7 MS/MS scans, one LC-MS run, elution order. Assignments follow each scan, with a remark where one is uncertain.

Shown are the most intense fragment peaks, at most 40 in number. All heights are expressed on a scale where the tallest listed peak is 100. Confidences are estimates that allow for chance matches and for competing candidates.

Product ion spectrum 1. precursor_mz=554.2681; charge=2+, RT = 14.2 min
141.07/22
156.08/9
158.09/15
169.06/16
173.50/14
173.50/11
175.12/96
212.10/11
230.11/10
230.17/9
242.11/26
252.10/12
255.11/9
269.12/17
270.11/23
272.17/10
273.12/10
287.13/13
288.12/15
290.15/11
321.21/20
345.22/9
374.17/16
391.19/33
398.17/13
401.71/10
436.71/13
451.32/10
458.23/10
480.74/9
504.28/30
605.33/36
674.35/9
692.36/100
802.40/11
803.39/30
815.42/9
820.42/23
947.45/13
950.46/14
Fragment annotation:
mz,ion
175.12,y1
290.15,y2
391.19,y3
504.28,y4
605.33,y5
692.36,y6
820.42,y7
288.12,b3
158.09,y1-NH3
273.12,y2-NH3
374.17,y3-NH3
674.35,y6-H2O
802.40,y7-H2O
803.39,y7-NH3
401.71,y7-H2O^2+
480.74,y9-H2O^2+
169.06,b2-H2O
270.11,b3-H2O
398.17,b4-H2O
212.10,internal TQ-H2O
230.11,internal TQ
269.12,internal GTQ-H2O
287.13,internal GTQ
Likeliest peptide: [+42.0106]-SGTQSTITDR, probability 98%

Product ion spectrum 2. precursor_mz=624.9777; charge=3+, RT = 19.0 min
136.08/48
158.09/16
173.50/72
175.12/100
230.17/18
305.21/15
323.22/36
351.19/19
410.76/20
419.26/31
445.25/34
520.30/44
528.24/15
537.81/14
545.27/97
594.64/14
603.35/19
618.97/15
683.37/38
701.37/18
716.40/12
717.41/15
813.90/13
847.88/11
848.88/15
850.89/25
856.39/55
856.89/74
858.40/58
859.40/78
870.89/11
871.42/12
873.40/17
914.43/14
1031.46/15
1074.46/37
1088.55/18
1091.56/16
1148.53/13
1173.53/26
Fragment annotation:
mz,ion
175.12,y1
545.27,y5
701.37,y6
351.19,y6^2+
419.26,b1
520.30,b2
683.37,b3
158.09,y1-NH3
528.24,y5-NH3
914.43,y8-NH3
1074.46,y9-NH3
1173.53,y10-NH3
618.97,parent-H2O^3+
136.08,imm(Y)
305.21,cleaved tag
Likeliest peptide: [+304.2071]-NTYVC[+57.0215]TERPGSER, probability 95%

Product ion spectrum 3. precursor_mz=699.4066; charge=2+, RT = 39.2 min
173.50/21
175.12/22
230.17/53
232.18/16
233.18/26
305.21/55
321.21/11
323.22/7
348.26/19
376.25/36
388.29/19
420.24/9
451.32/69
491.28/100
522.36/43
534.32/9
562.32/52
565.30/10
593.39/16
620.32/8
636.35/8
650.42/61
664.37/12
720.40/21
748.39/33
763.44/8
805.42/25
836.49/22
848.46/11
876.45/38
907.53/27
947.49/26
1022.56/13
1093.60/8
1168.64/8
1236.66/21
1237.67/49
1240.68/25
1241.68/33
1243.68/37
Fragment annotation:
mz,ion
451.32,y1
907.53,y5
420.24,b1
491.28,b2
947.49,b6
305.21,cleaved tag
Likeliest peptide: [+304.2071]-DAVGHYK[+304.2071], probability 30% or [+304.2071]-AAPC[+57.0215]TAAK[+304.2071], probability 20%
The fragments do not clearly separate these candidates.

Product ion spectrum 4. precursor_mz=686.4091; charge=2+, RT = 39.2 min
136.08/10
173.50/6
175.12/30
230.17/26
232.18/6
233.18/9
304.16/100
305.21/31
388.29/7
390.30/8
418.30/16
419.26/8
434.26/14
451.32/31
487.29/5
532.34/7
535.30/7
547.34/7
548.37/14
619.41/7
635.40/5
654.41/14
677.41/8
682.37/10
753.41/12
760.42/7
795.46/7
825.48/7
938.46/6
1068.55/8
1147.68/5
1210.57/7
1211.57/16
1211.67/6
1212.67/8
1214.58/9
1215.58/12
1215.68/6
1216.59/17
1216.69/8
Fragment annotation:
mz,ion
451.32,y1
825.48,y5
418.30,b1
547.34,b2
390.30,a1
654.41,parent-CH4SO^2+
677.41,parent-H2O^2+
305.21,cleaved tag
Likeliest peptide: [+304.2071]-LEGM[+15.9949]GIK[+304.2071], probability 15% or [+304.2071]-LEM[+15.9949]VAGK[+304.2071], probability 15%
The fragments do not clearly separate these candidates.
Probably co-isolated: [+304.2071]-ETFLSADER (2+, m/z 686.36): y1 175.12, y2 304.16, b2 535.30, b3 682.37, b4 795.46, y8 938.46, b7 1068.55

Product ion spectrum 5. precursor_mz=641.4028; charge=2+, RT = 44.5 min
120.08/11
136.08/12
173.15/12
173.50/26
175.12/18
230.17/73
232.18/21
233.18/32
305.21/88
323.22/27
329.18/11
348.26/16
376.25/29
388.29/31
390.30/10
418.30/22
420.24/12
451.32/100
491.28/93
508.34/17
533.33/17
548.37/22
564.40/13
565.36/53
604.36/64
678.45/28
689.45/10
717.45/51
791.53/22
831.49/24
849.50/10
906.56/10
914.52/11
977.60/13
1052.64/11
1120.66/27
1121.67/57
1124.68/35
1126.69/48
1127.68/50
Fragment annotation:
mz,ion
451.32,y1
564.40,y2
678.45,y4
791.53,y5
906.56,y6
376.25,b1
491.28,b2
604.36,b3
831.49,b6
348.26,a1
305.21,cleaved tag
Likeliest peptide: [+304.2071]-ADLGGLK[+304.2071], probability 85%

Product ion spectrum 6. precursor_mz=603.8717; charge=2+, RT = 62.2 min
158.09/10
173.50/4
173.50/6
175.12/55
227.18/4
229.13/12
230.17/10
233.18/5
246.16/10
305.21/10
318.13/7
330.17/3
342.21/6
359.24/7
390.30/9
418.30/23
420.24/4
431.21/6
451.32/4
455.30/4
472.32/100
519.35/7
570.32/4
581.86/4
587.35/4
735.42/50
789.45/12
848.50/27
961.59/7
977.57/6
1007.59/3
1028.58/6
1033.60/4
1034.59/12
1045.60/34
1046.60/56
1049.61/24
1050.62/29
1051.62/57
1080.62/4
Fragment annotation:
mz,ion
175.12,y1
246.16,y2
359.24,y3
472.32,y4
587.35,y5
789.45,y7
418.30,b1
519.35,b2
735.42,b4
848.50,b5
961.59,b6
158.09,y1-NH3
229.13,y2-NH3
342.21,y3-NH3
455.30,y4-NH3
570.32,y5-NH3
390.30,a1
227.18,internal LL
318.13,internal TTD
330.17,internal TDL
431.21,internal TTDL
305.21,cleaved tag
Likeliest peptide: [+304.2071]-ITTDLLAR, probability 50% or [+304.2071]-TITDLLAR, probability 20%
The order of two neighbouring residues is in doubt.

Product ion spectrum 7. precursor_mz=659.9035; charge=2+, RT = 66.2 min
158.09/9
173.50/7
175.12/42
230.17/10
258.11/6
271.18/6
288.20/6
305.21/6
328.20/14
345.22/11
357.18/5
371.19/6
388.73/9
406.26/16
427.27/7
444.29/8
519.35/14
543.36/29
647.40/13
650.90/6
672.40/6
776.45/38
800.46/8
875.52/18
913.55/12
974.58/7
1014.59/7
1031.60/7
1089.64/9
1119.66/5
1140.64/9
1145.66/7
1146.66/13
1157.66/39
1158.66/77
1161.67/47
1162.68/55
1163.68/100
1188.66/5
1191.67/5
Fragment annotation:
mz,ion
175.12,y1
288.20,y2
672.40,y6
800.46,y7
913.55,y8
406.26,b1
519.35,b2
647.40,b3
1031.60,b7
158.09,y1-NH3
271.18,y2-NH3
650.90,parent-H2O^2+
305.21,cleaved tag
Likeliest peptide: [+304.2071]-TIQLAAELR, probability 75%

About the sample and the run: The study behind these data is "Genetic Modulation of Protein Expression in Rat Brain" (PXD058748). This sample is of Rattus norvegicus origin. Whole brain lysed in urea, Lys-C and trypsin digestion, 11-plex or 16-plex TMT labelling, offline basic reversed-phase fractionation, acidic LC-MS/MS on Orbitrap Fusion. The sample: material: whole brain. Proteins were proteolysed with trypsin. Setup: Orbitrap Fusion, HCD.